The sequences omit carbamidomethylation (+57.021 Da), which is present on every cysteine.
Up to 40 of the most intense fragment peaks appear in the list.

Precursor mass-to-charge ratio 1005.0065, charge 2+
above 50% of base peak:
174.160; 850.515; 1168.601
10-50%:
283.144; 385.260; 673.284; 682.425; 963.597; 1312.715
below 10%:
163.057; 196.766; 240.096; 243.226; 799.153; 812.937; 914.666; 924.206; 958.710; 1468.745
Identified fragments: 385.260 [y3], 682.425 [y6], 850.515 [y8], 963.597 [y9], 1312.715 [y12], 283.144 [a2]
Match: YFEEQYGELPAPSLPLR
Probability: 90%
PTMs: none | Formula: C94H137N21O28 | Mass error: +2.1 ppm | Bond coverage: 5 of 16 | Source protein: NADH dehydrogenase [ubiquinone] 1 alpha subcomplex subunit 9, mitochondrial (nduf-9, Q9N3H3) | Location: 388-404 | Observed mass: 2007.998 Da

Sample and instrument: The sample was sourced from Caenorhabditis elegans. Sample details: material: whole worm lysate, RNA bait pulldown; time: gravid adult; medium: NGM plates with E. coli HB101. Digestion enzyme: trypsin. The peptides were measured on Q Exactive. Note that fragments of known charge are reported as if singly charged.